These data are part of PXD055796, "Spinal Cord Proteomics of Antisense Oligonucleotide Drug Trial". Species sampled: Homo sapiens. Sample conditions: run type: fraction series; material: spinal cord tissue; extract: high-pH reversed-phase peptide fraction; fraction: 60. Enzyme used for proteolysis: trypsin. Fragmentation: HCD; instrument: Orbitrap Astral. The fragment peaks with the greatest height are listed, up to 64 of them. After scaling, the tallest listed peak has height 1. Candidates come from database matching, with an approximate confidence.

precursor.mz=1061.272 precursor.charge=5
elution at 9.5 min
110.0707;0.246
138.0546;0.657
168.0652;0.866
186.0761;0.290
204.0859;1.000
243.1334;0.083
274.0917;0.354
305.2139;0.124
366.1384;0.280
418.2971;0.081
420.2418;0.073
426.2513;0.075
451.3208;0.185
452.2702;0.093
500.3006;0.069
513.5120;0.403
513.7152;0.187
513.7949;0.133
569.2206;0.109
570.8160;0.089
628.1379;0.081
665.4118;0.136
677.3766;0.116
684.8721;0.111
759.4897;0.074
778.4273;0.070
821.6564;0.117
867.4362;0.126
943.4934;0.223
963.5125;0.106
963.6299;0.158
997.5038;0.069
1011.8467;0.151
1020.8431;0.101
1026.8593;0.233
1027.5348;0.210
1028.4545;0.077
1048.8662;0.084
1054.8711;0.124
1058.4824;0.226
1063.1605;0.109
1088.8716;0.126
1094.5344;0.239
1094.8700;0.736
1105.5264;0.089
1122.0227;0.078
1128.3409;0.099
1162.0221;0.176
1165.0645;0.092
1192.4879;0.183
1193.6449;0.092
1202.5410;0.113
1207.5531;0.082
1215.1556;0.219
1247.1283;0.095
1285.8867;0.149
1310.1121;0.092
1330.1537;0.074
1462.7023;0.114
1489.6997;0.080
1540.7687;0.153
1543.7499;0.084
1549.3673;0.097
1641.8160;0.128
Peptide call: [TMTpro]-DGSIVIHNLDYSDN[Glycan:HexNAc4Hex6Fuc1NeuAc1]GTFTC[Carbamidomethyl]DVK[TMTpro] with an M+2 precursor (90%)
Bonds covered: 8 of 21
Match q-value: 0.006
Organism: Homo sapiens
Interpreted peaks: 110.0707 = imm(H), 138.0546 = oxonium HexNAc fragment, 168.0652 = oxonium HexNAc-2H2O, 186.0761 = oxonium HexNAc-H2O, 204.0859 = oxonium HexNAc, 274.0917 = oxonium NeuAc-H2O, 305.2139 = intact tag, 366.1384 = oxonium HexHexNAc, 420.2418 = b1, 451.3208 = y1, 513.7949 = b7²⁺, 570.8160 = b8²⁺, 665.4118 = y3, 677.3766 = b4, 684.8721 = b10²⁺, 867.4362 = b13²⁺, 1026.8593 = Y0³⁺, 1094.5344 = Y1³⁺, 1094.8700 = Y1³⁺+i, 1207.5531 = b19²⁺, 1330.1537 = y21²⁺